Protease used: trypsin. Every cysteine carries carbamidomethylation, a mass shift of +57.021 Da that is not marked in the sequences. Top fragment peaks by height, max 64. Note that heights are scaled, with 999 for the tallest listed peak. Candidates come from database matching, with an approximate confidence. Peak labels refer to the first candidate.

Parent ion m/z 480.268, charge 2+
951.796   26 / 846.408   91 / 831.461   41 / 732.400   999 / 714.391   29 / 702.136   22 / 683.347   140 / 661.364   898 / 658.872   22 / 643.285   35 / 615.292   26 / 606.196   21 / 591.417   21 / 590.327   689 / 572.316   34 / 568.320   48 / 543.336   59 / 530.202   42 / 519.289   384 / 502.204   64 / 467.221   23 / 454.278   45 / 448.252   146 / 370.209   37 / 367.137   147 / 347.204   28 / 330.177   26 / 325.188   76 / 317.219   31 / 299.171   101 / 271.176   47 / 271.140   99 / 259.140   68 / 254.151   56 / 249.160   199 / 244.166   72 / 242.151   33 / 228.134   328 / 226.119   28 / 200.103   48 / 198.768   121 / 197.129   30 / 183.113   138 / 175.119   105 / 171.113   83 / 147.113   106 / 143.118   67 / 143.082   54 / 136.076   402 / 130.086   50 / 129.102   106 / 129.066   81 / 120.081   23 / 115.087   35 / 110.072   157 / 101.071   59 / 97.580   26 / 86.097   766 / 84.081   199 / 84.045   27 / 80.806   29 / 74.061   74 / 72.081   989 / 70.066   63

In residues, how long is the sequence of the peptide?
It has 11 residues.

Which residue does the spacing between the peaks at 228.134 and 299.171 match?
Between the peaks lies a gap of 71.037, matching alanine (A), for which the residue mass is 71.037.

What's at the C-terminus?
R, arginine.

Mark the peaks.
imm. V (72.081); imm. T (74.061); a2+ (101.071); AA-CO internal (115.087); b2+ (129.066); AA internal (143.082); AV-CO internal (143.118); AV internal (171.113); y1+ (175.119); b3+ (228.134); AVA internal (242.151); y2-NH3+ (259.140); a4+ (271.176); b4+ (299.171); y3-NH3+ (330.177); y3+ (347.204); b5+ (370.209); y4+ (448.252); y5+ (519.289); y6-H2O+ (572.316); y6+ (590.327); y7+ (661.364); y8-H2O+ (714.391); y8+ (732.400); y9+ (831.461)

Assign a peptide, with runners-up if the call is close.
GAVAAAATATR (confident)
Likely co-fragmented peptide: LYDNHLGK [z=2] - y1+ (147.113); y3+ (317.219); y4+ (454.278); y5+ (568.320); b5+ (643.285); y6+ (683.347); y7+ (846.408)